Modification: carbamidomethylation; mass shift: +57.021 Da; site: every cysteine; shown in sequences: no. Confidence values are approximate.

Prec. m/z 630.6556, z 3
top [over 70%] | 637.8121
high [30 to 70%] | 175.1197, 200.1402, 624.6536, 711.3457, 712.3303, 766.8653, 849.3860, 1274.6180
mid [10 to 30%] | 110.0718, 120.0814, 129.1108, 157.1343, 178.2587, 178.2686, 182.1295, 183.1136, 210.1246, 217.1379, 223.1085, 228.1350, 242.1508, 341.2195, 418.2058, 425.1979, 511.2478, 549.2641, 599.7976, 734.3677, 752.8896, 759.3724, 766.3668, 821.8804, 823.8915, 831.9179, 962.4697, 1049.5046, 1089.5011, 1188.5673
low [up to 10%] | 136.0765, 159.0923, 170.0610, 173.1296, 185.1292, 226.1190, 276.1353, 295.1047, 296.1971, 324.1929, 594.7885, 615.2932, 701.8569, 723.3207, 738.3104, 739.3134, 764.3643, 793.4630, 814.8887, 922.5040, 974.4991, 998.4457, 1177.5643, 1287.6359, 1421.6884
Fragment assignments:
- 637.8121: y_11^2+
- 711.3457: y_12^2+
- 849.3860: y_7
- 766.8653: y_13-NH3^2+
- 712.3303: y_6
- 624.6536: prec-H2O^3+
- 200.1402: a_2
- 1274.6180: y_11
- 175.1197: y_1
- 242.1508: int(IQ)
- 766.3668: y_13-H2O^2+
- 228.1350: b_2
- 1049.5046: y_9
- 549.2641: y_5
- 210.1246: b_2-H2O
- 110.0718: imm(H)
- 831.9179: y_14^2+
- 223.1085: y_4-NH3^2+
- 120.0814: imm(F)
- 425.1979: y_7^2+
- 341.2195: b_3
- 962.4697: y_8
- 324.1929: b_3-NH3
- 226.1190: int(PQ)
- 276.1353: int(QF)
- 136.0765: imm(Y)
- 1177.5643: y_10
- 1421.6884: y_12
Candidate peptides:
1. QVIQFPQSIHYSSAER | almost certain
PTMs: none | Elemental formula: C84H128N24O26 | Theoretical neutral mass: 1888.9432 Da | Bond coverage: 11 of 15 | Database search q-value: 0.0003 | Stretches of unproven order: Q1-V2, S12-E15

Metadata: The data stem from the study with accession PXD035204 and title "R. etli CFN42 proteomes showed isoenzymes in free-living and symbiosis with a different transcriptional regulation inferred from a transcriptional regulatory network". Organism of origin: Rhizobium etli CFN 42. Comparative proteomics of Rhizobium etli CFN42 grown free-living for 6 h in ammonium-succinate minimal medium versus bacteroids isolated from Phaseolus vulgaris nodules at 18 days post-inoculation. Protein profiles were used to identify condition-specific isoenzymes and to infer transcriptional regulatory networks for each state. Experimental condition: strain: CFN42; material: bacteroids from root nodules; setting: symbiosis with Phaseolus vulgaris; time: 18 days post-inoculation. The protease here was trypsin. Spectra were acquired by HCD fragmentation; the instrument was LTQ.